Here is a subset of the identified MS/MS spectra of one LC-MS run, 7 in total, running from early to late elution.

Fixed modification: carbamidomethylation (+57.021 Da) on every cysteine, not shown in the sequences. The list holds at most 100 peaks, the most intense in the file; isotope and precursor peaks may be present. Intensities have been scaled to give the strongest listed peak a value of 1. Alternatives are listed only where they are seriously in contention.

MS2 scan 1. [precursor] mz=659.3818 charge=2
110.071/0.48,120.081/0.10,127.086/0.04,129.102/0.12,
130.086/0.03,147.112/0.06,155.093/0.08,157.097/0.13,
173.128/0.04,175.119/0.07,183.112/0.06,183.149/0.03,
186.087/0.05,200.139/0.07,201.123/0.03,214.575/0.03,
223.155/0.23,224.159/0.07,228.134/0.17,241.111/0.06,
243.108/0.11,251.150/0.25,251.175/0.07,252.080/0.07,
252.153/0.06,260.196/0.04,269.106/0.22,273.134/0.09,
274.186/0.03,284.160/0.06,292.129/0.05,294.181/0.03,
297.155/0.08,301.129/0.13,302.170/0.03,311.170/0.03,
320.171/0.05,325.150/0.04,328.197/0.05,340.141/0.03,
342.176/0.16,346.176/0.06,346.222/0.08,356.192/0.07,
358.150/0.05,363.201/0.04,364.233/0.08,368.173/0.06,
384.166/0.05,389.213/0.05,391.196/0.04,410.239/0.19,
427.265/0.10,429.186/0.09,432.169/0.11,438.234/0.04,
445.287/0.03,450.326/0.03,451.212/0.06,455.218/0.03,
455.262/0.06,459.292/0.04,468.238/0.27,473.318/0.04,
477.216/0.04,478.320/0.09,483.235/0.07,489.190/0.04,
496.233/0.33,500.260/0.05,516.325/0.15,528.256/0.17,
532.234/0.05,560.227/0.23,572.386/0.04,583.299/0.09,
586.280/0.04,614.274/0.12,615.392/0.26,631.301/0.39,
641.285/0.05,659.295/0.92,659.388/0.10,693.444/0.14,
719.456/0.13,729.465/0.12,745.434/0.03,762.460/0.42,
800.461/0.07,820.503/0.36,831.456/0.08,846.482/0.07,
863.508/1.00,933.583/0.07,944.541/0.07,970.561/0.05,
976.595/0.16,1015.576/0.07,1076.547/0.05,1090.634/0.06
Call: VGANITFVAK[+43.0058]VR 90%
Share of listed intensity explained: 31%
Bond coverage: 10 of 11
Taxon: Mus musculus
Residues the ladder does not order: V1-G2
Fragment annotation: 120.081: immonium F; 129.102: a2; 157.097: b2; 175.119: y1; 200.139: a3; 228.134: b3; 243.108: GAN internal; 274.186: y2; 325.150: b4-NH3; 342.176: b4; 356.192: GANI internal; 427.265: a5; 438.234: b5-NH3; 445.287: y3; 455.262: b5; 516.325: y4; 615.392: y5; 659.388: precursor 2+; 745.434: y6-NH3; 762.460: y6; 846.482: y7-NH3; 863.508: y7; 976.595: y8; 1090.634: y9

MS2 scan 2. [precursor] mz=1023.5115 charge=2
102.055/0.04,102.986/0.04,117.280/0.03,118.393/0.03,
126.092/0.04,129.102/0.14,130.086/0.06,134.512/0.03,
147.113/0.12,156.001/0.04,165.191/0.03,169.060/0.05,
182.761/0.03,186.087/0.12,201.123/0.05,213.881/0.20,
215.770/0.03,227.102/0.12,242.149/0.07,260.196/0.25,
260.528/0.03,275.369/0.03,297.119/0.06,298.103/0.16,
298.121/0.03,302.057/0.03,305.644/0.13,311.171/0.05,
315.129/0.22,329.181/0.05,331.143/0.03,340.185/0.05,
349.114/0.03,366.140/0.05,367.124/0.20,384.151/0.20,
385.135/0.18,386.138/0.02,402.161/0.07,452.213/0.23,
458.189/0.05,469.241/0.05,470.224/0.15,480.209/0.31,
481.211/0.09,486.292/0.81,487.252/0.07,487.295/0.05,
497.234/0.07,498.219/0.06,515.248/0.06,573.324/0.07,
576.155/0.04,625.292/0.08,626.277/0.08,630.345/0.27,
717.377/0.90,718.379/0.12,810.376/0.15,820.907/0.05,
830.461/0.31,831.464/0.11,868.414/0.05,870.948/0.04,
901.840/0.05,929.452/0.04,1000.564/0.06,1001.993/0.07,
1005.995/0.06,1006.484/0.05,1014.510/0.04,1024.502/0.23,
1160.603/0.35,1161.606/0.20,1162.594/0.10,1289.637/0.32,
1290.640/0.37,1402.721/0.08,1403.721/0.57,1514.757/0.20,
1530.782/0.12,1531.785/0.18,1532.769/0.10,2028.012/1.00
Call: QGESIQLECK[+42.0106]ISGSPEIK selected as M+1 99%
Share of listed intensity explained: 65%
Bond coverage: 15 of 17
Taxon: Mus musculus
Residues the ladder does not order: Q1-G2, P15-E16
Fragment annotation: 102.055: immonium E; 126.092: immonium K(ac)-NH3; 129.102: y1-H2O; 130.086: y1-NH3; 147.113: y1; 169.060: b2-NH3; 186.087: b2; 201.123: SI internal; 227.102: PE internal; 242.149: IQ internal; 260.196: y2; 297.119: b3-H2O; 298.103: b3-NH3; 298.121: b3-H2O isotope; 311.171: SIQ-H2O internal; 315.129: b3; 329.181: SIQ internal; 331.143: CK[+42.0106] internal; 340.185: PEI internal; 384.151: b4-H2O; 385.135: b4-NH3; 386.138: b4-NH3 isotope; 402.161: b4; 486.292: y4; 487.252: a5; 487.295: y4 isotope; 497.234: b5-H2O; 498.219: b5-NH3; 515.248: b5; 573.324: y5; 625.292: b6-H2O; 626.277: b6-NH3; 630.345: y6; 717.377: y7; 718.379: y7 isotope; 830.461: y8; 831.464: y8 isotope; 1000.564: y9; 1160.603: y10; 1161.606: y10 isotope; 1289.637: y11; 1290.640: y11 isotope; 1402.721: y12; 1403.721: y12 isotope; 1530.782: y13; 1531.785: y13 isotope

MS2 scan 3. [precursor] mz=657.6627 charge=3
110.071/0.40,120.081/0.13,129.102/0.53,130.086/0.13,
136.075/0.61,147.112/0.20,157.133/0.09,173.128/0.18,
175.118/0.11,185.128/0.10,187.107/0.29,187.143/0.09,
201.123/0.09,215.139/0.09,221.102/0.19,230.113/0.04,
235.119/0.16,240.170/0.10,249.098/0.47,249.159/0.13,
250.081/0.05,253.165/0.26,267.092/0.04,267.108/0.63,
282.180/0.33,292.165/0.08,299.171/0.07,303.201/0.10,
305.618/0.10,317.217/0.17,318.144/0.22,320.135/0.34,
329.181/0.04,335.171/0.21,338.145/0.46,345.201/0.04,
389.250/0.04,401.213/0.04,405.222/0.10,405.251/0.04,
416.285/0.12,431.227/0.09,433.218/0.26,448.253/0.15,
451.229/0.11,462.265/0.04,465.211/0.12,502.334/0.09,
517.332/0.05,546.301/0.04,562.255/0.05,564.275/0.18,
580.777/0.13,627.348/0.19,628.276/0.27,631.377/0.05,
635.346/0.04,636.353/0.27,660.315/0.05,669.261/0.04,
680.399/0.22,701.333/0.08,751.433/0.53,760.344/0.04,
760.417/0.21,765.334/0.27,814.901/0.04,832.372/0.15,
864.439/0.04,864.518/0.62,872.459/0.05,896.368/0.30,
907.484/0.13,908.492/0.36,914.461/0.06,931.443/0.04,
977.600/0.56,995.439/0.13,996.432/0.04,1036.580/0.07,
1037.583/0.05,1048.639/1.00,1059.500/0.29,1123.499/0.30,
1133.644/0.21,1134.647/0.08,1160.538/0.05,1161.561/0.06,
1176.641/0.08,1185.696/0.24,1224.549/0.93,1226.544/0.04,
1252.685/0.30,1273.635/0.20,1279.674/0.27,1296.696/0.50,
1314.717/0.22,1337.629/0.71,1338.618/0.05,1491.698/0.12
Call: VSIYK[+42.0106]LTGAVMHYGNM[+15.9949]K selected as M+1 99%
Share of listed intensity explained: 34%
Bond coverage: 10 of 16
Residues the ladder does not order: V1-S2, I3-K5, G8-A9, G14-M16
Fragment annotation: 110.071: immonium H; 129.102: y1-H2O; 130.086: y1-NH3; 136.075: immonium Y; 147.112: y1; 187.107: b2; 230.113: TGA internal; 282.180: b3-H2O; 329.181: TGAV internal; 401.213: y4-CH4SO; 465.211: y4; 562.255: y10 2+; 564.275: y5-CH4SO; 628.276: y5; 660.315: y12-H2O 2+; 701.333: y6-CH4SO; 765.334: y6; 832.372: y7-CH4SO; 896.368: y7; 931.443: y8-CH4SO; 995.439: y8; 1059.500: y10-CH4SO; 1123.499: y10; 1224.549: y11; 1273.635: y12-CH4SO; 1337.629: y12

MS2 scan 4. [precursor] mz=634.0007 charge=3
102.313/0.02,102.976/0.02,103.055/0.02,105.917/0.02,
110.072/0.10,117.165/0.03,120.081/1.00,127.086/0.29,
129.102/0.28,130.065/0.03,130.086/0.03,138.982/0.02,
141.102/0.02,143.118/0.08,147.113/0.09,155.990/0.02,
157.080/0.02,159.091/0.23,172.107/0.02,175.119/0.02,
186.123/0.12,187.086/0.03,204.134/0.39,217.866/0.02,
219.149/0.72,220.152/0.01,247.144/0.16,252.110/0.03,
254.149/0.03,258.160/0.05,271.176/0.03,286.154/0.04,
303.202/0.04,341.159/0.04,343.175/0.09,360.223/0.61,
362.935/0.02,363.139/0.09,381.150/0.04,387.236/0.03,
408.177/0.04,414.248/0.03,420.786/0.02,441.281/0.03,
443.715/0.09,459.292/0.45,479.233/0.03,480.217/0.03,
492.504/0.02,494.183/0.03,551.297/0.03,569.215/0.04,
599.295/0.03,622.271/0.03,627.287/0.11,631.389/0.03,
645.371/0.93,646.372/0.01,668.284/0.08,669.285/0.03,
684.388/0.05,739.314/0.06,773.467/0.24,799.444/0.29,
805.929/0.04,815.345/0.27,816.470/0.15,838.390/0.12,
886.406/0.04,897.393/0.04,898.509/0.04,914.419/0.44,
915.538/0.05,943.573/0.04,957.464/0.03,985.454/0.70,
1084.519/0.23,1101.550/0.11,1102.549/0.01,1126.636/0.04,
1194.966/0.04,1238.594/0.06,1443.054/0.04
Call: FVENHMGVAVK[+42.0106]WVGVGK selected as M+1 99%
Share of listed intensity explained: 74%
Bond coverage: 12 of 16
Taxon: Mus musculus
Residues the ladder does not order: F1-V2, E3-H5, M6-G7
Fragment annotation: 110.072: immonium H; 120.081: immonium F; 129.102: y1-H2O; 130.086: y1-NH3; 143.118: immonium K(ac); 147.113: y1; 159.091: immonium W; 186.123: y2-H2O; 204.134: y2; 219.149: a2; 220.152: a2 isotope; 247.144: b2; 252.110: NH internal; 258.160: WV-CO internal; 286.154: WV internal; 303.202: y3; 343.175: WVG internal; 360.223: y4; 363.139: ENH-H2O internal; 381.150: ENH internal; 408.177: b7 2+; 459.292: y5; 480.217: VENH internal; 599.295: a5; 627.287: b5; 645.371: y6; 646.372: y6 isotope; 815.345: b7; 897.393: b8-NH3; 914.419: b8; 957.464: a9; 985.454: b9; 1084.519: b10

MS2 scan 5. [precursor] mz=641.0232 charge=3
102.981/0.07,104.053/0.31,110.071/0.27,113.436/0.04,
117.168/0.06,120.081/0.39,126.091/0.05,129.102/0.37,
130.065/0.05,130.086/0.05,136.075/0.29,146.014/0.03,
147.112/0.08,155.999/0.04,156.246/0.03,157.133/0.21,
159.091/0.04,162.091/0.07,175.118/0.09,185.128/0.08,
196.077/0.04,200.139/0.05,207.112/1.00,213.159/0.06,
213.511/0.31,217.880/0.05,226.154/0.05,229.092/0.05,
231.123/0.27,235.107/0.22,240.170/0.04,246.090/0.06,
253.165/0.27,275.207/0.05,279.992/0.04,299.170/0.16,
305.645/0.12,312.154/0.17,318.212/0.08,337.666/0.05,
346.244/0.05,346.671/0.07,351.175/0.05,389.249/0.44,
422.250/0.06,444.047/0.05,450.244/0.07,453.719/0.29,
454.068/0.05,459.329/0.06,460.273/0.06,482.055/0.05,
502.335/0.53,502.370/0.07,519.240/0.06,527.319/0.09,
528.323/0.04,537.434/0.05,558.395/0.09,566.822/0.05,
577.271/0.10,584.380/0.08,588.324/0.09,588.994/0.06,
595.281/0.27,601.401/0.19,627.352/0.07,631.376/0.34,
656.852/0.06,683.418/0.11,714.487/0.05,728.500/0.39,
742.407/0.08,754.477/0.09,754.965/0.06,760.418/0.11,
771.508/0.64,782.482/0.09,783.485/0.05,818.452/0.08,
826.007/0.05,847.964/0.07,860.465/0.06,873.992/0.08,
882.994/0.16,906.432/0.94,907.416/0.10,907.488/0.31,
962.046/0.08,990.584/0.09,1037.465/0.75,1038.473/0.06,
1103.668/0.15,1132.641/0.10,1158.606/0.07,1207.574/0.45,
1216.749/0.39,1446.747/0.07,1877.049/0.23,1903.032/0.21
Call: TRYSSPVDMLGIVLAK[+43.0058]K 90%
Share of listed intensity explained: 42%
Bond coverage: 11 of 16
Taxon: Mus musculus
Residues the ladder does not order: T1-S5, V7-D8
Fragment annotation: 104.053: immonium M; 129.102: y1-H2O; 130.086: y1-NH3; 136.075: immonium Y; 147.112: y1; 312.154: PVD internal; 318.212: y2; 337.666: b6-H2O 2+; 346.671: b6 2+; 389.249: y3; 453.719: b8 2+; 502.335: y4; 519.240: b9 2+; 577.271: b5-H2O; 584.380: y5-NH3; 595.281: b5; 601.401: y5; 714.487: y6; 742.407: y14-NH3 2+; 754.477: y7-NH3; 771.508: y7; 906.432: b8; 1037.465: b9; 1038.473: b9 isotope; 1207.574: b11

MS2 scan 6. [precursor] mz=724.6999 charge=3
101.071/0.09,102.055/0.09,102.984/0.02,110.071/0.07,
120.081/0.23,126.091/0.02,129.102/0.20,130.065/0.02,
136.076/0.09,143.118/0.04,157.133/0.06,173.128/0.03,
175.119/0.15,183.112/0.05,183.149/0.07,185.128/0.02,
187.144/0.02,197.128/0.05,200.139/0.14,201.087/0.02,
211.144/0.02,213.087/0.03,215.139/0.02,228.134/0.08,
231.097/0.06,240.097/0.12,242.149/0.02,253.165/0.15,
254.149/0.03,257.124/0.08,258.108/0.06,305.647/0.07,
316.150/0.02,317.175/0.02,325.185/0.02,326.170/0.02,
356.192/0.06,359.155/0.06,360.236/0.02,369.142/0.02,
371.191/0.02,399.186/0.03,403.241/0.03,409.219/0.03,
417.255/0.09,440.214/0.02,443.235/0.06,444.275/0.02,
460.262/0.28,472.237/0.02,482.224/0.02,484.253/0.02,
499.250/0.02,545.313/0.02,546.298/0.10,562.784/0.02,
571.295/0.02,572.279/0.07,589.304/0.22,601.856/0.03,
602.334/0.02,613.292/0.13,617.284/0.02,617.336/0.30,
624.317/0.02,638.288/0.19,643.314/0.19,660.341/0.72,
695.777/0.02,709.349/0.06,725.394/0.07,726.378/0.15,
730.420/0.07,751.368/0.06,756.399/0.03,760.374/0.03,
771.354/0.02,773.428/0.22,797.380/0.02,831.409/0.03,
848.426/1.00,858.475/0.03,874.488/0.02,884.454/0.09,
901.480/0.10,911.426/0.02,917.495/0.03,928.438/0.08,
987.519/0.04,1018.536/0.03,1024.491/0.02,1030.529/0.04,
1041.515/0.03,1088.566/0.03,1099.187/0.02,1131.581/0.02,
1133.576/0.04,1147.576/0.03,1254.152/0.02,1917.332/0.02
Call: NLQQEISDLTEQIAEGGK[+43.0058]R 90%
Share of listed intensity explained: 46%
Bond coverage: 15 of 18
Residues the ladder does not order: N1-L2, S7-D8, G17-K18
Fragment annotation: 101.071: immonium Q; 102.055: immonium E; 175.119: y1; 200.139: a2; 228.134: b2; 240.097: AEG-H2O internal; 258.108: AEG internal; 316.150: ISD internal; 356.192: b3; 359.155: TEQ internal; 371.191: QEI internal; 403.241: y3; 443.235: y4-NH3; 460.262: y4; 472.237: LTEQ internal; 484.253: b4; 499.250: LQQE internal; 571.295: y5-H2O; 572.279: y5-NH3; 589.304: y5; 613.292: b5; 643.314: y6-NH3; 660.341: y6; 709.349: b6-NH3; 726.378: b6; 756.399: y7-NH3; 773.428: y7; 884.454: y8-NH3; 901.480: y8; 928.438: b8; 1024.491: b9-NH3; 1030.529: y9; 1041.515: b9; 1131.581: y10

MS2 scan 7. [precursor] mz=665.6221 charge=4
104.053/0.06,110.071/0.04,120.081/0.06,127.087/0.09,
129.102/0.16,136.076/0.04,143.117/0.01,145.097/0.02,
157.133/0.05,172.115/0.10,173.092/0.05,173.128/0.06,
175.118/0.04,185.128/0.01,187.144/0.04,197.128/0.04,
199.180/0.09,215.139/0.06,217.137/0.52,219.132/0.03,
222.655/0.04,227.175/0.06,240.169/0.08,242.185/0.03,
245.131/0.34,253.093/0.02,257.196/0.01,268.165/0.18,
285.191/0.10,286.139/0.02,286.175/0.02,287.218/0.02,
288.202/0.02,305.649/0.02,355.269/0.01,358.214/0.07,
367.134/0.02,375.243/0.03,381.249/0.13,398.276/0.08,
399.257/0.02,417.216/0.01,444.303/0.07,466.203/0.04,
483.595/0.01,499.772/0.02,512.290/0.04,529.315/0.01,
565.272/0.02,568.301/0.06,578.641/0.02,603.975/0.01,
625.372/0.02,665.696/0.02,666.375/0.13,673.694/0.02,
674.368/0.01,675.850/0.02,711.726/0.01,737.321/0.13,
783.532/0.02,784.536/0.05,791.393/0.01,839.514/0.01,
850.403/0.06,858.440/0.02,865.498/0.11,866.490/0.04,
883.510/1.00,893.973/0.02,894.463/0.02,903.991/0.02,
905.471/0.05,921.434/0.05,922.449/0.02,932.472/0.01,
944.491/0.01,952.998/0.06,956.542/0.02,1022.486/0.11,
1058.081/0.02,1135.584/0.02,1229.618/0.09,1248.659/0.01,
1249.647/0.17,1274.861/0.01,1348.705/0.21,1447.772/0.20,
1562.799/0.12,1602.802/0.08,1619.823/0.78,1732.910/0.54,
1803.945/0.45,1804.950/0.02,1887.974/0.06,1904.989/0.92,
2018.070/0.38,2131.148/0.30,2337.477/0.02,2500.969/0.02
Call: MIIK[+42.0106]LITAIGDVVNHDPAVGDRLR selected as M+1 99%
Share of listed intensity explained: 77%
Bond coverage: 18 of 23
Taxon: Mus musculus
Residues the ladder does not order: M1-I2, P17-D21
Fragment annotation: 104.053: immonium M; 110.071: immonium H; 143.117: immonium K(ac); 145.097: TA-CO internal; 157.133: AI-CO internal; 173.092: TA internal; 175.118: y1; 185.128: AI internal; 187.144: IT-CO internal; 197.128: IT-H2O internal; 199.180: II-CO internal; 215.139: IT internal; 217.137: a2; 222.655: y3 2+; 227.175: II internal; 245.131: b2; 253.093: HD internal; 268.165: PAV internal; 286.139: IGD internal; 286.175: ITA internal; 288.202: y2; 358.214: b3; 367.134: NHD internal; 399.257: LITA internal; 417.216: y11 3+; 444.303: y3; 466.203: VNHD internal; 499.772: y9 2+; 568.301: y10 2+; 858.440: y16-NH3 2+; 865.498: y8-H2O; 866.490: y8-NH3; 883.510: y8; 944.491: y18-NH3 2+; 952.998: y18 2+; 1135.584: y10; 1249.647: y11; 1348.705: y12; 1447.772: y13; 1562.799: y14; 1602.802: y15-NH3; 1619.823: y15; 1732.910: y16; 1803.945: y17; 1804.950: y17 isotope; 1887.974: y18-NH3; 1904.989: y18; 2018.070: y19; 2131.148: y20

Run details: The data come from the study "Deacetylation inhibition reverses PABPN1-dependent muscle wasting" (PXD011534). Organism of origin: Mus musculus. Muscle protein reduced (DTT), alkylated (IAA), trypsin-digested; acetyl-lysine peptides enriched with PTMScan immunoaffinity beads, C18 cleanup; one-hour gradient on Q Exactive HF, technical duplicates. The sample: genotype: PABPN1 knockdown (shRNA); extract: acetyl-lysine peptide enrichment. Enzyme: trypsin.